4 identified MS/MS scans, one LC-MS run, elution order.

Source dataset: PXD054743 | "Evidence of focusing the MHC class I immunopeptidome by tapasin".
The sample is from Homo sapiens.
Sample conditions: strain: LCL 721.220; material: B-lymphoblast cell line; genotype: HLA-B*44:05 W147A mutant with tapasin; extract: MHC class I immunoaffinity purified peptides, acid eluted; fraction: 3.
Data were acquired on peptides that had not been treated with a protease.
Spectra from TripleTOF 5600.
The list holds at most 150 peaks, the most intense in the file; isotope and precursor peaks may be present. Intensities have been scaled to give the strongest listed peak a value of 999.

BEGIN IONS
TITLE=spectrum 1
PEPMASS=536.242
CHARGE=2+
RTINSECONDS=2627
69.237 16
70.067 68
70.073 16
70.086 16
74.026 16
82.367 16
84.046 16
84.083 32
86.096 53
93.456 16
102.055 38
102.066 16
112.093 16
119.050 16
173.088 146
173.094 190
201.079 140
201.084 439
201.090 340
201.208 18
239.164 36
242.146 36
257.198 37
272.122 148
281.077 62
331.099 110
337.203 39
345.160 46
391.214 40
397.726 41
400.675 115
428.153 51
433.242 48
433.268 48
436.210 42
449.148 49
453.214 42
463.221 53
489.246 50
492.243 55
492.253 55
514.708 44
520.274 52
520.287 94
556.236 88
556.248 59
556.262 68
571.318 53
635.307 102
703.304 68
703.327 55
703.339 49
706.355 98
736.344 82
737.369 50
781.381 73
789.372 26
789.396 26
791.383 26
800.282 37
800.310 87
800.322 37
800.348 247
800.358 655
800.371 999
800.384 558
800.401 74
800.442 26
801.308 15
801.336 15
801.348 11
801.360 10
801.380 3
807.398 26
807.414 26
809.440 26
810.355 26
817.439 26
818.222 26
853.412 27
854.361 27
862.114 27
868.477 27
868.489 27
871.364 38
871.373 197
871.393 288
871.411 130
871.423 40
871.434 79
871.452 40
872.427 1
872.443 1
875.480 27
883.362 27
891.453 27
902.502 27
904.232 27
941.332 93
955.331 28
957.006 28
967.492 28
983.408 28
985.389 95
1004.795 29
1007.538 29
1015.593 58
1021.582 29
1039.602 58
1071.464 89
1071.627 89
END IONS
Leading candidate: AEAPFKFDM(ox)
How sure: 99%
Alternatives: none
Molecular formula: C49H70N10O15S | Calculated monoisotopic mass: 1070.4743 Da | Protein: Mitogen-activated protein kinase 1 (MAPK1, P28482) | Organism: Homo sapiens
Matched peaks:
- 281.08: y2 +DM(ox)
- 428.15: y3 +F
- 556.25: y4 +K
- 703.30: y5 +F
- 800.37: y6 +P
- 400.68: y6 2+
- 871.39: y7 +A
- 436.21: y7 2+
- 201.08: b2 +AE
- 272.12: b3 +A
- 791.38: b7
- 492.24: y4-CH4SO
- 807.40: y7-CH4SO
- 853.41: y7-H2O
- 854.36: y7-NH3
- 983.41: y8-NH3
- 173.09: a2
- 1071.46: parent
- 520.29: int(PFKF)
- 635.31: int(PFKFD)
- 70.07: P immonium
- 84.05: E-H2O immonium
- 102.06: E immonium

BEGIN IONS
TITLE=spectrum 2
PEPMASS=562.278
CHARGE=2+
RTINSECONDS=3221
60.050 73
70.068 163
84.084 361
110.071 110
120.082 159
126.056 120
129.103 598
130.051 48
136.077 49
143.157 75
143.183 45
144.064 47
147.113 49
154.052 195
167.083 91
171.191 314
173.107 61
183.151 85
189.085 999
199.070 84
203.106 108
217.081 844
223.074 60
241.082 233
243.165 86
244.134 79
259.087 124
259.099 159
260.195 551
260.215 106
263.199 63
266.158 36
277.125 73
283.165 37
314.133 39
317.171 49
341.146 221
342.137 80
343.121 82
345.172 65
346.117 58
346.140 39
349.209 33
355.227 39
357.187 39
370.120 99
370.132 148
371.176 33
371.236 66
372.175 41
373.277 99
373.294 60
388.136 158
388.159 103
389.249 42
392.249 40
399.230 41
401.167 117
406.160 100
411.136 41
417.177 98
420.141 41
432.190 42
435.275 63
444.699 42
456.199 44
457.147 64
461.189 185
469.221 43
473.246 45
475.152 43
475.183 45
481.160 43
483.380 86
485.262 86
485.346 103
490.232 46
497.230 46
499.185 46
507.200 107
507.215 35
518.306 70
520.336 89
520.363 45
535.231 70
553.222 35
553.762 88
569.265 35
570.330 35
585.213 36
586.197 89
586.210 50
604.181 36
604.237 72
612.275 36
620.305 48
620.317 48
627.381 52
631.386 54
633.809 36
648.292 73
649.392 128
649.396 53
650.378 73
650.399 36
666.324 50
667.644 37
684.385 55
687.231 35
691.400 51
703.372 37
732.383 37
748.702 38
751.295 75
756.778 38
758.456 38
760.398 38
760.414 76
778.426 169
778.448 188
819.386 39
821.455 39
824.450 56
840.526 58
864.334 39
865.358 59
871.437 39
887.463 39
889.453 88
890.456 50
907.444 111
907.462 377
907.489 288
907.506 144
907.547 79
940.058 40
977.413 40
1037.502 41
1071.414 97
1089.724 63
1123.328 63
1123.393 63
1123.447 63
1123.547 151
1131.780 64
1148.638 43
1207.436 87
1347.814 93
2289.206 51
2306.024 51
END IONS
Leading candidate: SEEEEFLKL
How sure: 99%
Alternatives: none
Molecular formula: C50H78N10O19 | Calculated monoisotopic mass: 1122.5445 Da | Protein: Influenza virus NS1A-binding protein (IVNS1ABP, Q9Y6Y0) | Organism: Homo sapiens
Matched peaks:
- 260.20: y2 +KL
- 373.28: y3 +L
- 520.34: y4 +F
- 649.39: y5 +E
- 778.43: y6 +E
- 907.49: y7 +E
- 217.08: b2 +SE
- 346.12: b3 +E
- 475.15: b4 +E
- 751.30: b6 +EF
- 864.33: b7 +L
- 243.17: y2-NH3
- 631.39: y5-H2O
- 760.41: y6-H2O
- 889.45: y7-H2O
- 199.07: b2-H2O
- 457.15: b4-H2O
- 586.20: b5-H2O
- 189.09: a2
- 553.76: parent-NH3 2+
- 1123.55: parent
- 370.12: int(EEE-H2O)
- 388.14: int(EEE)
- 389.25: int(FLK)
- 406.16: int(EEF)
- 120.08: F immonium
- 650.40: y5 isotope
- 890.46: y7-H2O isotope

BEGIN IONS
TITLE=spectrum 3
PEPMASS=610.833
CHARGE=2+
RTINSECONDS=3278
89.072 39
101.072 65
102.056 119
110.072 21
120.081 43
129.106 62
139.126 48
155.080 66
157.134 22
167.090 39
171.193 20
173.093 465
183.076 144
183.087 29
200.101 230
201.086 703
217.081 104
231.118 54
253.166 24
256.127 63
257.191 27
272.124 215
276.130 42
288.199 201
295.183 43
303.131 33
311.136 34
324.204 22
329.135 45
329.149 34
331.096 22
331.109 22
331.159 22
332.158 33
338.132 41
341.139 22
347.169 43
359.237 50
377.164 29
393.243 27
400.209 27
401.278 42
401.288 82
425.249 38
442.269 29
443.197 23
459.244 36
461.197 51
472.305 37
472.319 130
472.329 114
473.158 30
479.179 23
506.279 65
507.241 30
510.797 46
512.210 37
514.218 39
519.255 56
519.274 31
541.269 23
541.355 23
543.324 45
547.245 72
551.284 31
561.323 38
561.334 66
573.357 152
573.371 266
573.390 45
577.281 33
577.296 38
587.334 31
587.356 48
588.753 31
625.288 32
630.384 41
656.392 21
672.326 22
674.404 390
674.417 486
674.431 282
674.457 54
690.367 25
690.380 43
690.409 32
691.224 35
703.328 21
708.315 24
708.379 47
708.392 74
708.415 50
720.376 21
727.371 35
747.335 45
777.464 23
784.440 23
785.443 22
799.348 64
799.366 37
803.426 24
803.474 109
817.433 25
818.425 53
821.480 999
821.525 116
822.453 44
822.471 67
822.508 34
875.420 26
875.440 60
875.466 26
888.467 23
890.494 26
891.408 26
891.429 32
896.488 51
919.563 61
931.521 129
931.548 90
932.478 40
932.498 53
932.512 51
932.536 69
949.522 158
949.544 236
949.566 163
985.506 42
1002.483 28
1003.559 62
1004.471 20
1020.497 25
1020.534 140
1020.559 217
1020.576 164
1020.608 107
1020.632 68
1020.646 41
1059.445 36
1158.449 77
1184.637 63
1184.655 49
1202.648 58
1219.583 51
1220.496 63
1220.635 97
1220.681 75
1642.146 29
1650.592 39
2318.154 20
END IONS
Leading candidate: AEAQFTTALRL
How sure: 99%
Alternatives: none
Molecular formula: C54H89N15O17 | Calculated monoisotopic mass: 1219.6561 Da | Protein: MAU2 chromatid cohesion factor homolog (MAU2, Q9Y6X3) | Organism: Homo sapiens
Matched peaks:
- 288.20: y2 +RL
- 401.29: y3 +L
- 472.33: y4 +A
- 573.37: y5 +T
- 674.42: y6 +T
- 821.48: y7 +F
- 949.54: y8 +Q
- 1020.58: y9 +A
- 510.80: y9 2+
- 201.09: b2 +AE
- 272.12: b3 +A
- 547.25: b5 +QF
- 656.39: y6-H2O
- 803.47: y7-H2O
- 931.55: y8-H2O
- 932.51: y8-NH3
- 1003.56: y9-NH3
- 183.08: b2-H2O
- 173.09: a2
- 519.26: a5
- 200.10: int(AQ)
- 276.13: int(QF)
- 311.14: int(EAQ-H2O)
- 329.15: int(EAQ)
- 347.17: int(AQF)
- 442.27: int(TALR)
- 101.07: Q immonium
- 102.06: E immonium
- 120.08: F immonium
- 822.47: y7 isotope

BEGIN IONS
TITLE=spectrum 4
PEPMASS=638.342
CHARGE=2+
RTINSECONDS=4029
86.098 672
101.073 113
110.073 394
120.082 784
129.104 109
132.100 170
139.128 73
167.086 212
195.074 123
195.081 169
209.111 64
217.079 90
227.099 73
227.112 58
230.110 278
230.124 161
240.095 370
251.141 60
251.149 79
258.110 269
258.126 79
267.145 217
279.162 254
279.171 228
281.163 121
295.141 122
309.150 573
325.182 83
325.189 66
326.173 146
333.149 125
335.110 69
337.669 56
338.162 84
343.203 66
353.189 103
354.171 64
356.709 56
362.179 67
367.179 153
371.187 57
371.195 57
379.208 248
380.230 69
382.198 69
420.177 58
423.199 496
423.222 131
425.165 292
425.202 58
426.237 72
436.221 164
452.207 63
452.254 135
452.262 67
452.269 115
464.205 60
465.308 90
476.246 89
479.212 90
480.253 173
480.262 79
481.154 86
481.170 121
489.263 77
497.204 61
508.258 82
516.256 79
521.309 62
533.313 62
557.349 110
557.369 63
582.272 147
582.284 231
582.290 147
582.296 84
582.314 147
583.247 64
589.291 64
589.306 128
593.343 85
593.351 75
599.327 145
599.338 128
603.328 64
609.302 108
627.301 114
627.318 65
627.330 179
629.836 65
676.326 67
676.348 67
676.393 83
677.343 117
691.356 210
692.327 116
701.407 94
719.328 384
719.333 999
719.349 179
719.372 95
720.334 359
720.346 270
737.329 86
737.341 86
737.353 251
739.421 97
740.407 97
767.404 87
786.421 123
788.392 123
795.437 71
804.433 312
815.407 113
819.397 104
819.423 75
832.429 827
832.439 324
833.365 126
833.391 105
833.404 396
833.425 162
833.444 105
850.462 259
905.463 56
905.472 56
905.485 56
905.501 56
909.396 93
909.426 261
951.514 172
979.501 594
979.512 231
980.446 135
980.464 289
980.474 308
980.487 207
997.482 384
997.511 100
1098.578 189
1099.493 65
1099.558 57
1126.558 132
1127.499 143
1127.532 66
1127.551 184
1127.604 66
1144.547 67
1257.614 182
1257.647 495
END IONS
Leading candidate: QEITQHLFFL
How sure: 99%
Alternatives: none
Molecular formula: C61H90N14O16 | Calculated monoisotopic mass: 1274.6659 Da | Protein: Merlin (NF2, P35240) | Organism: Homo sapiens
Matched peaks:
- 132.10: y1 +L
- 279.17: y2 +F
- 426.24: y3 +F
- 676.39: y5 +HL
- 804.43: y6 +Q
- 905.49: y7 +T
- 258.11: b2 +QE
- 371.20: b3 +I
- 737.35: b6 +TQH
- 850.46: b7 +L
- 997.51: b8 +F
- 1144.55: b9 +F
- 521.31: y4-H2O
- 240.10: b2-H2O
- 353.19: b3-H2O
- 354.17: b3-NH3
- 582.29: b5-H2O
- 719.35: b6-H2O
- 720.35: b6-NH3
- 832.43: b7-H2O
- 833.40: b7-NH3
- 979.50: b8-H2O
- 980.49: b8-NH3
- 1126.56: b9-H2O
- 1127.55: b9-NH3
- 101.07: a1
- 230.11: a2
- 343.20: a3
- 629.84: parent-NH3 2+
- 367.18: int(TQH)
- 379.21: int(QHL)
- 480.25: int(ITQH)
- 86.10: L/I immonium
- 110.07: H immonium
- 120.08: F immonium